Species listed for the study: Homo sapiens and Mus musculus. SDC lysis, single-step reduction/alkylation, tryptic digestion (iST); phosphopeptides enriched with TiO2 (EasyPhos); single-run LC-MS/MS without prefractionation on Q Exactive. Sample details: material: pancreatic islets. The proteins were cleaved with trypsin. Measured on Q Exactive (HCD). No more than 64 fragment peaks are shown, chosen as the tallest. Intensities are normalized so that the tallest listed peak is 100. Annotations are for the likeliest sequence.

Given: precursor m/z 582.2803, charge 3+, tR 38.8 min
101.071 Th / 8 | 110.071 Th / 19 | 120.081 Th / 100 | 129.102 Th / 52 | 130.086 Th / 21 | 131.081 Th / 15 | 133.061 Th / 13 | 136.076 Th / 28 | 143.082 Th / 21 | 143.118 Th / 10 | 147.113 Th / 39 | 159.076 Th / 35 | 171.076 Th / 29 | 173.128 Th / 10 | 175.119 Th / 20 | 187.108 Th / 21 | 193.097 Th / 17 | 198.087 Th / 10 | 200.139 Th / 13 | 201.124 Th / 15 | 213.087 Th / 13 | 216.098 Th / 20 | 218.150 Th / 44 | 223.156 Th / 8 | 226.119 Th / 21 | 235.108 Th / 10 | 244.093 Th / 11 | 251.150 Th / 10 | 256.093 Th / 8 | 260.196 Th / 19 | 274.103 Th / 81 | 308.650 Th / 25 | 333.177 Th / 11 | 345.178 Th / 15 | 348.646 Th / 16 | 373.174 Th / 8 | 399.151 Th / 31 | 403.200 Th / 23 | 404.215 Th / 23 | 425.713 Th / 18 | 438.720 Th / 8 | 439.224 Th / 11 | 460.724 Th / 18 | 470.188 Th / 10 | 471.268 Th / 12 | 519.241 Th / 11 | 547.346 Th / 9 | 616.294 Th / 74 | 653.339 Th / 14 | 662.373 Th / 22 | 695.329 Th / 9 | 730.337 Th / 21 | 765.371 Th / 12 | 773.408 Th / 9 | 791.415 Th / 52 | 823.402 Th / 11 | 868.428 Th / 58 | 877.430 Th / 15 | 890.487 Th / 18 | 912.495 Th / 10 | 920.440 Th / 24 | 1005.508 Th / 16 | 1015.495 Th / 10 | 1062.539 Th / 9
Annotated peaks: 120.081 = imm(F) | 616.294 = y6 | 868.428 = b8 | 129.102 = y1-H2O | 218.150 = y2 | 147.113 = y1 | 399.151 = int(PDAD) | 308.650 = y6++ | 404.215 = y4 | 730.337 = y7 | 130.086 = y1-NH3 | 216.098 = b2 | 425.713 = b8-H2O++ | 201.124 = y2-NH3 | 200.139 = y2-H2O | 765.371 = y14++ | 471.268 = b4 | 519.241 = y5 | 333.177 = y3 | 1015.495 = b9 | 198.087 = b2-H2O | 470.188 = int(PDADA)
Likeliest peptide: (cam)-GTVRPANDFNPDADAK [70%]; something else [30%]
Measured neutral mass: 1743.819 Da